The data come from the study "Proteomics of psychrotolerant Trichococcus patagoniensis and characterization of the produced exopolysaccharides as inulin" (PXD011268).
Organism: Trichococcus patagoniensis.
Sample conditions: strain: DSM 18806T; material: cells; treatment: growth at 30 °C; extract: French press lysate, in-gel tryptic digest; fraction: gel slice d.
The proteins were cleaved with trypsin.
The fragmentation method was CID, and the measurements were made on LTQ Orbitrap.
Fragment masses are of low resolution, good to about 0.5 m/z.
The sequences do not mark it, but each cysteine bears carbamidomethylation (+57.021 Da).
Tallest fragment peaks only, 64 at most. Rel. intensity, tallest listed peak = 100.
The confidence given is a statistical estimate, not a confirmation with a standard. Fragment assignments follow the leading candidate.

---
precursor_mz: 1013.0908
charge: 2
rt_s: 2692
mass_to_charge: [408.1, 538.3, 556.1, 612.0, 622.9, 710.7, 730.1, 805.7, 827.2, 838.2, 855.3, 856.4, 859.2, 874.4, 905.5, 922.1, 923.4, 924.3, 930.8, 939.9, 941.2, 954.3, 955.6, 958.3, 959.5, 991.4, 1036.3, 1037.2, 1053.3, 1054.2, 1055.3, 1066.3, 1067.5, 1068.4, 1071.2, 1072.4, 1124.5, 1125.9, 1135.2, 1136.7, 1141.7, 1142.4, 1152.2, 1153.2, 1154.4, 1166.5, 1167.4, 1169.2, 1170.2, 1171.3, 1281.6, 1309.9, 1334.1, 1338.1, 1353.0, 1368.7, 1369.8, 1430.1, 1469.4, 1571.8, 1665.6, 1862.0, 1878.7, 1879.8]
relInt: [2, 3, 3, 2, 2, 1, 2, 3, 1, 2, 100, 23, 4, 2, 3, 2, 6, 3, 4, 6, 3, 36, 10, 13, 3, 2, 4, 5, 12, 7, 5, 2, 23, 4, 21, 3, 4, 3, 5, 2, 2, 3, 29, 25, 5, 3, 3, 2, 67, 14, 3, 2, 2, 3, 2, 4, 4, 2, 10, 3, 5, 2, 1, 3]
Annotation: 855.3 y8 | 856.4 y8 M+1 | 859.2 b8 | 941.2 b9-NH3 | 954.3 y9 | 958.3 b9 | 959.5 b9 M+1 | 1053.3 b10-H2O | 1067.5 y10 | 1068.4 y10 M+1 | 1071.2 b10 | 1142.4 a11 | 1152.2 b11-H2O | 1153.2 b11-H2O M+1 | 1166.5 y11 | 1167.4 y11 M+1 | 1170.2 b11 | 1171.3 b11 M+1 | 1281.6 y12 | 1368.7 y13 | 1369.8 y13 M+1 | 1469.4 y14
Candidates, best first:
1) TLNNLTSDVIVPGQVLTLK	confident, 99%
Modified residues: none
Monoisotopic mass: 2024.1518 Da
Error: +7.5 ppm
Explained intensity: 76%
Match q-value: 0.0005
Source protein: Peptidoglycan hydrolase (C8U37_109147, A0A2T5IKN3)
Neutral mass: 2024.167 Da